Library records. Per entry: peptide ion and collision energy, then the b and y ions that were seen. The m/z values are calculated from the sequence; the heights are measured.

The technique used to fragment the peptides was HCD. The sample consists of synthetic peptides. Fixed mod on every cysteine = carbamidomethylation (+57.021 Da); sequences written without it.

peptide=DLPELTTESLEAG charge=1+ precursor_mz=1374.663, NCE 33
229.118	12	b2+
326.171	12	b3+
455.214	100	b4+
568.298	97	b5+
669.345	71	b6+
899.436	32	b8+
986.468	37	b9+

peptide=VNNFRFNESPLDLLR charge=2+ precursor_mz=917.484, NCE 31
175.119	46	y1+
214.119	9	b2+
288.203	6	y2+
328.162	8	b3+
401.287	100	y3+
475.230	2	b4+
516.314	5	y4+
554.762	2	b9++
629.398	1	y5+
631.331	8	b5+
680.373	3	y11++
717.344	9	b12++
726.451	12	y6+
753.907	5	y12++
773.886	2	b13++
778.399	2	b6+
810.928	4	y13++
813.483	26	y7+
867.950	1	y14++
892.442	4	b7+
942.525	6	y8+
1021.485	16	b8+
1056.568	8	y9+
1108.517	12	b9+
1203.637	13	y10+
1318.654	4	b11+
1433.681	38	b12+
1546.765	3	b13+
1659.849	6	b14+

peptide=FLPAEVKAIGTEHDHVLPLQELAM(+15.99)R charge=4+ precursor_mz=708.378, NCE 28
175.119	8	y1+
253.641	3	y4++
261.160	6	b2+
322.154	3	y2+
382.192	5	y6++
393.191	18	y3+
487.260	64	y8++
506.276	27	y4+
543.802	7	y9++
549.283	6	b15+++
582.305	10	b16+++
620.000	16	b17+++
635.318	51	y5+
652.351	10	b18+++
690.046	9	b19+++
732.732	10	b20+++
763.377	36	y6+
775.746	12	b21+++
823.420	22	b15++
825.100	100	y22+++
857.451	9	y23+++
872.954	20	b16++
876.461	10	y7+
929.497	68	b17++
931.465	17	y16++
973.514	27	y8+
1023.525	7	y18++
1034.565	18	b19++
1086.598	5	y9+
1163.115	4	b21++

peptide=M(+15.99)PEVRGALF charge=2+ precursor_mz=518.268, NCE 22
166.086	88	y1+
245.095	18	b2+
279.170	27	y2+
374.138	9	b3+
379.187	17	b7++
407.229	2	y4+
435.729	100	b8++
444.751	19	y8++
473.206	7	b4+
563.330	15	y5+
629.308	4	b5+
662.398	17	y6+
757.366	25	b7+
791.441	31	y7+
870.450	43	b8+
888.494	37	y8+

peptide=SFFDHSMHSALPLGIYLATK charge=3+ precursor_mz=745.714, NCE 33
147.113	16	y1+
235.108	28	b2+
248.160	19	y2+
319.198	17	y3+
432.282	15	y4+
488.297	40	y9++
495.200	48	b8++
538.716	71	b9++
574.235	64	b10++
595.345	27	y5+
630.777	30	b11++
634.262	5	b5+
708.429	4	y6+
721.294	15	b6+
764.356	23	b14++
765.451	62	y7+
852.334	12	b7+
878.535	26	y8+
975.587	100	y9+
989.393	5	b8+
1088.671	6	y10+
1147.463	17	b10+
1159.708	8	y11+
1260.547	18	b11+

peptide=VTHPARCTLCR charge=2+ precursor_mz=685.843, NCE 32
175.119	100	y1+
338.182	69	b3+
517.255	72	y8++
585.785	47	y9++
1033.503	27	y8+

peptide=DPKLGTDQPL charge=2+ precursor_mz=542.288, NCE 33
132.102	3	y1+
213.087	2	b2+
229.155	100	y2+
306.671	1	b6++
341.182	5	b3+
357.213	1	y3+
364.185	2	b7++
428.214	2	b8++
454.266	5	b4+
476.740	1	b9++
484.774	1	y9++
511.287	2	b5+
612.335	8	b6+
727.362	3	b7+
855.421	16	b8+
871.488	1	y8+

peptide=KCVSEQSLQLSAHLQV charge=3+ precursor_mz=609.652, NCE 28
118.086	42	y1+
246.145	8	y2+
359.229	6	y3+
366.671	15	b6++
384.224	11	y7++
388.201	20	b3+
410.187	38	b7++
448.253	11	y8++
466.729	13	b8++
475.233	12	b4+
496.288	22	y4+
504.795	7	y9++
530.758	18	b9++
567.325	21	y5+
587.300	17	b10++
604.276	28	b5+
654.357	80	y6+
732.334	32	b6+
734.864	19	b13++
767.441	100	y7+
791.406	25	b14++
819.367	98	b7+
855.436	32	b15++
895.500	58	y8+
932.451	40	b8+
1060.509	22	b9+
1095.616	7	y10+

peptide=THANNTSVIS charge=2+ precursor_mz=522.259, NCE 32
106.050	14	y1+
110.071	4	imm(H)
219.134	63	y2+
239.114	23	b2+
269.622	2	b5++
310.151	16	b3+
320.146	6	b6++
363.662	6	b7++
424.194	10	b4+
538.237	24	b5+
639.284	22	b6+
726.317	66	b7+
825.385	100	b8+
938.469	5	b9+

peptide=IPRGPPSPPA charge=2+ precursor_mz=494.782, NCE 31
187.108	30	y2+
211.144	2	b2+
261.163	2	b5++
284.160	100	y3+
309.690	1	b6++
353.206	3	b7++
367.245	4	b3+
371.193	1	y4+
401.732	9	b8++
424.267	2	b4+
438.240	2	y9++
450.259	3	b9++
521.319	1	b5+
565.298	1	y6+
618.372	2	b6+
705.404	95	b7+
778.421	2	y8+
802.457	2	b8+
875.473	8	y9+

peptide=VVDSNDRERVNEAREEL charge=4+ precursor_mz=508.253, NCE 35
132.102	4	y1+
199.144	5	b2+
467.580	11	y11+++
480.243	1	y8++
505.922	1	y12+++
515.246	1	b5+
536.263	1	b9++
543.936	1	y13+++
546.288	1	y4+
558.294	3	y9++
572.947	46	y14+++
611.289	100	y15+++
617.325	4	y5+
622.815	2	y10++
644.312	81	y16+++
746.368	1	y6+
860.411	2	y7+
959.479	1	y8+